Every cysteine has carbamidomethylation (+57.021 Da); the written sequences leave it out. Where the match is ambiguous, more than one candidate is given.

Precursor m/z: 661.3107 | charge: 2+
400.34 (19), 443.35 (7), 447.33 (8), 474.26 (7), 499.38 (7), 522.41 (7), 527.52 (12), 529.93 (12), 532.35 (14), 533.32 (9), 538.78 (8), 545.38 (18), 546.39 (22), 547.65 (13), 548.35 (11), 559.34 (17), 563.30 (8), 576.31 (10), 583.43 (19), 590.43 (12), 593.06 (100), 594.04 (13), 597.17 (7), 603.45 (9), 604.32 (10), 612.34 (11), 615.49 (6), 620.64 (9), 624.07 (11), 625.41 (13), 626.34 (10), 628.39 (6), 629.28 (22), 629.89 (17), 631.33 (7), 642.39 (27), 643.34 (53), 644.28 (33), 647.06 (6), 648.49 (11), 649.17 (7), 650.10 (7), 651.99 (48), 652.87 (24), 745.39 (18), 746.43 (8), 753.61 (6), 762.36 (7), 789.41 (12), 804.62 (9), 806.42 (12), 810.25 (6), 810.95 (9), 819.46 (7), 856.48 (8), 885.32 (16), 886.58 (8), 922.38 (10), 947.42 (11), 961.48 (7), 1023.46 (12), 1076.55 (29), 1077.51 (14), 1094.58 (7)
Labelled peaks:
mz,ion
400.34,y4
499.38,y5
806.42,y7
1023.46,y9
1094.58,y10
583.43,y11²⁺
922.38,b9
1076.55,b11
642.39,y6-NH3
789.41,y7-NH3
961.48,b10-H2O
651.99,precursor-H2O²⁺
1077.51,b11 M+1
Best hit: GVAAGCFCVGPAR (0.99)
Mods: only the fixed ones | Chemical formula: C55H88N18O16S2 | Calculated mass: 1320.6067 Da | Precursor mass error: +0.1 ppm | Intensity explained: 24% | Backbone bonds with an ion: 7 of 12 | Protein match: HpcH/HpaI aldolase/citrate lyase domain-containing protein (CHLRE_01g015550v5, A0A2K3E5S0) | Protein's organism: Chlamydomonas reinhardtii | Order not shown by the fragments: G1-V2, G5-C6, F7-C8, G10-P11, A12-R13

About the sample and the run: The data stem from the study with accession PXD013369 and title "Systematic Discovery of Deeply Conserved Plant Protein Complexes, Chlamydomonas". Organism of origin: Chlamydomonas reinhardtii. Experimental condition: run type: fraction series; material: whole cells; fraction: 50. Proteolytic enzyme: trypsin. Fragmentation was carried out by CID. Expect fragment mass errors of up to 0.5 m/z.